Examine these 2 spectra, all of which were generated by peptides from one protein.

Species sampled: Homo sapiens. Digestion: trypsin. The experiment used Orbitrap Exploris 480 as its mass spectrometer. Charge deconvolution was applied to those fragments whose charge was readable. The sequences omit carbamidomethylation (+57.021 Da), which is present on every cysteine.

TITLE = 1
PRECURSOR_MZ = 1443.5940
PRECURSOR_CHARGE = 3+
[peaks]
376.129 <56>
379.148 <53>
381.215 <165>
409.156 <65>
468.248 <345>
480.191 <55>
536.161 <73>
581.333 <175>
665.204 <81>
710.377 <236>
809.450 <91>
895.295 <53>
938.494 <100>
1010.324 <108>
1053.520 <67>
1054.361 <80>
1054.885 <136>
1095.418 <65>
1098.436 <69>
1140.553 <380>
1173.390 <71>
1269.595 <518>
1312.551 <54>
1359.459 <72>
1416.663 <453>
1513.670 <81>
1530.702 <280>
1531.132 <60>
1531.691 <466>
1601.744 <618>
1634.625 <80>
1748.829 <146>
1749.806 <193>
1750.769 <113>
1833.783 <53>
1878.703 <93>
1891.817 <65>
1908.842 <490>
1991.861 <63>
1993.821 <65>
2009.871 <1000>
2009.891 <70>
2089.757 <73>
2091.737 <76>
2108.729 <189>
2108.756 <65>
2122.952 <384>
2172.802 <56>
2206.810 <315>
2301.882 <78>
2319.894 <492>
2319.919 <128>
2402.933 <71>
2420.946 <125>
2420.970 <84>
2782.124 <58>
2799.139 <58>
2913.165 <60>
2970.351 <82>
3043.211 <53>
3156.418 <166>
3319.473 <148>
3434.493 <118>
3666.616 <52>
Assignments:
376.129 → b3
379.148 → CFA internal
381.215 → y3
409.156 → TCF internal
468.248 → y4
480.191 → TCFA internal
536.161 → b4
581.333 → y5
665.204 → b5
710.377 → y6
809.450 → y7
895.295 → b7
938.494 → y8
1010.324 → b8
1053.520 → y9
1054.361 → b17 2+
1095.418 → b18-NH3 2+
1140.553 → y10
1173.390 → b9
1269.595 → y11
1359.459 → b11
1416.663 → y12
1513.670 → y13-NH3
1530.702 → y13
1601.744 → y14
1634.625 → b13
1748.829 → y15
1878.703 → b15
1891.817 → y16-NH3
1908.842 → y16
1991.861 → y17-H2O
2009.871 → y17
2089.757 → b17-H2O
2122.952 → y18
2206.810 → b18
2301.882 → b19-H2O
2319.894 → b19
2402.933 → b20-H2O
2420.946 → b20
2782.124 → b23-NH3
2799.139 → b23
2913.165 → b24
2970.351 → y25
3043.211 → b25-NH3
3156.418 → y27
3319.473 → y28
3434.493 → y29
Sequence: TCNCETEDYGEKFDENDVITCFANFESDEVELSYAK
Chance of being right: 0.99

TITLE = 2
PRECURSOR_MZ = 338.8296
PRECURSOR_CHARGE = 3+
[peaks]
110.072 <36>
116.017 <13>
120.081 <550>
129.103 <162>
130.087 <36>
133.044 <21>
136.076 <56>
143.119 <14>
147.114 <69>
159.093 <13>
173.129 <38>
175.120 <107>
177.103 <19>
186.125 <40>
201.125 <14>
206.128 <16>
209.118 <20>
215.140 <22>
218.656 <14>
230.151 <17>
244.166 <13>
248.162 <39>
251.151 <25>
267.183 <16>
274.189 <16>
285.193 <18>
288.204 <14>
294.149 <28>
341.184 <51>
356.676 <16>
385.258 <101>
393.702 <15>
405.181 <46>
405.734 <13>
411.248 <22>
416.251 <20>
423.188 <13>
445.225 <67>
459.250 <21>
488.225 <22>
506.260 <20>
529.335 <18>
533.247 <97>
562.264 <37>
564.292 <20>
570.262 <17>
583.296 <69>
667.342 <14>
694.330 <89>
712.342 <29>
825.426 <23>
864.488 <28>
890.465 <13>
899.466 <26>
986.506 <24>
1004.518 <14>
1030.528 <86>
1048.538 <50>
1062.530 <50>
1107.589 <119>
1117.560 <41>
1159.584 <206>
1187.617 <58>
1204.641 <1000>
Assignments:
120.081 → imm. F
129.103 → y1-H2O
130.087 → y1-NH3
133.044 → imm. C(cam)
147.114 → y1
186.125 → b2
230.151 → y2-CH4SO
267.183 → b3-H2O
285.193 → b3
294.149 → y2
405.181 → y3-H2O
445.225 → b4
506.260 → y4-CH4SO
570.262 → y4
Sequence: GKVCFEM[Oxidation]K
Chance of being right: 0.99

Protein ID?
Heterogeneous nuclear ribonucleoprotein U (HNRNPU, Q00839).

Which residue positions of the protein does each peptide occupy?
GKVCFEMK (332-339), TCNCETEDYGEKFDENDVITCFANFESDEVELSYAK (388-423).

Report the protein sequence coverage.
Coverage = 44/825 residues = 5%.